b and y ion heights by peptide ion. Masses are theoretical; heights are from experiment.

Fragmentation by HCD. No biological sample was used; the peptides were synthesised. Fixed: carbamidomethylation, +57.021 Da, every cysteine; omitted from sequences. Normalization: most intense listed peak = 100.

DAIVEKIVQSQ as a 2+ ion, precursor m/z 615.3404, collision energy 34
-----
147.076;64 "y_1"
187.071;50 "b_2"
234.108;100 "y_2"
300.155;83 "b_3"
362.167;18 "y_3"
399.224;21 "b_4"
461.235;10 "y_4"
465.766;1 "y_8^2"
528.266;13 "b_5"
574.320;4 "y_5"
656.361;6 "b_6"
702.414;15 "y_6"
769.445;22 "b_7"
831.457;32 "y_7"
868.514;12 "b_8"
930.525;41 "y_8"
996.572;4 "b_9"
1043.609;3 "y_9"
1083.604;2 "b_10"
-----

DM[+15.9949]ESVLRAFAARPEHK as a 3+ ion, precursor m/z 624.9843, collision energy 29
-----
147.113;39 "y_1"
263.070;29 "b_2"
284.172;16 "y_2"
392.112;9 "b_3"
424.203;4 "b_7^2"
510.267;5 "y_4"
533.255;4 "b_9^2"
591.828;5 "y_10^2"
648.370;15 "y_11^2"
682.343;7 "b_12^2"
697.904;13 "y_12^2"
737.405;7 "y_6"
741.420;59 "y_13^2"
795.391;41 "b_14^2"
805.942;100 "y_14^2"
808.442;10 "y_7"
863.920;37 "b_15^2"
918.435;4 "b_8"
955.511;4 "y_8"
1026.548;3 "y_9"
1065.503;4 "b_9"
-----

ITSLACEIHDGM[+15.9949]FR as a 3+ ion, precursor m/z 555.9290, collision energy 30
-----
175.119;5 "y_1"
215.139;31 "b_2"
302.171;8 "b_3"
322.187;2 "y_2"
389.669;11 "y_6^2"
446.211;8 "y_7^2"
510.732;2 "y_8^2"
526.244;17 "y_4"
590.747;31 "y_9^2"
626.266;67 "y_10^2"
641.271;23 "y_5"
682.808;25 "y_11^2"
726.324;100 "y_12^2"
776.848;51 "y_13^2"
778.330;48 "y_6"
891.414;18 "y_7"
1020.457;8 "y_8"
1180.487;10 "y_9"
1251.525;8 "y_10"
-----

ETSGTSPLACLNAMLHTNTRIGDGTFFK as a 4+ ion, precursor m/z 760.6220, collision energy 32
-----
147.113;20 "y_1"
221.128;4 "y_3^2"
231.098;16 "b_2"
294.181;17 "y_2"
441.250;4 "y_3"
536.283;6 "y_14^3"
563.231;4 "b_6"
571.304;5 "y_10^2"
599.319;26 "y_5"
628.325;5 "y_11^2"
641.656;6 "y_17^3"
678.849;14 "y_12^2"
679.351;22 "y_18^3"
732.694;18 "y_19^3"
747.378;41 "y_13^2"
756.374;30 "y_20^3"
757.040;19 "b_21^3"
794.068;11 "y_21^3"
803.920;21 "y_14^2"
826.419;100 "y_22^3"
855.430;34 "y_23^3"
869.441;26 "y_15^2"
884.451;6 "y_8"
904.959;20 "y_16^2"
961.981;45 "y_17^2"
1018.523;27 "y_18^2"
1098.538;34 "y_19^2"
1134.057;39 "y_20^2"
1135.057;27 "b_21^2"
1190.599;11 "y_21^2"
1239.125;14 "y_22^2"
1493.750;5 "y_13"
-----

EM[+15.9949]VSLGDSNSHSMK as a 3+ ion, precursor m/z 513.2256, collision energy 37
-----
147.113;36 "y_1"
251.626;6 "y_4^2"
277.085;20 "b_2"
278.153;10 "y_2"
295.142;4 "y_5^2"
365.185;33 "y_3"
376.154;6 "b_3"
395.679;19 "y_7^2"
453.193;8 "y_8^2"
463.186;5 "b_4"
481.703;31 "y_9^2"
502.244;21 "y_4"
538.245;10 "y_10^2"
581.761;7 "y_11^2"
589.276;26 "y_5"
703.319;14 "y_6"
790.351;39 "y_7"
905.378;16 "y_8"
962.400;100 "y_9"
1075.484;9 "y_10"
1162.516;7 "y_11"
-----

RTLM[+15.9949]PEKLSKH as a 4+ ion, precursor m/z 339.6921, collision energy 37
-----
156.077;100 "y_1"
258.156;33 "b_2"
284.172;5 "y_2"
371.240;94 "b_3"
419.743;3 "y_7^2"
484.288;6 "y_4"
518.276;1 "b_4"
612.383;6 "y_5"
741.425;6 "y_6"
838.478;1 "y_7"
-----

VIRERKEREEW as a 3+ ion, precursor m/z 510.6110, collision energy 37
-----
205.097;92 "y_1"
213.160;21 "b_2"
327.706;62 "b_5^2"
369.261;37 "b_3"
391.753;51 "b_6^2"
438.714;15 "y_6^2"
456.275;44 "b_7^2"
498.303;49 "b_4"
516.765;100 "y_7^2"
581.286;72 "y_8^2"
598.847;23 "b_9^2"
619.283;32 "y_4"
659.337;16 "y_9^2"
663.368;34 "b_10^2"
748.326;53 "y_5"
876.421;73 "y_6"
-----

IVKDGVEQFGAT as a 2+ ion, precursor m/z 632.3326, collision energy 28
-----
120.066;94 "y_1"
191.103;61 "y_2"
213.160;100 "b_2"
248.124;13 "y_3"
341.255;9 "b_3"
371.211;3 "b_7^2"
395.193;46 "y_4"
435.240;26 "b_8^2"
456.282;15 "b_4"
508.774;17 "b_9^2"
513.303;20 "b_5"
526.256;3 "y_10^2"
537.285;37 "b_10^2"
572.803;20 "b_11^2"
575.791;6 "y_11^2"
612.372;22 "b_6"
652.294;7 "y_6"
741.414;17 "b_7"
751.362;1 "y_7"
808.384;3 "y_8"
869.473;42 "b_8"
923.411;6 "y_9"
1016.541;30 "b_9"
1051.505;70 "y_10"
1073.563;23 "b_10"
1144.600;14 "b_11"
1150.574;10 "y_11"
-----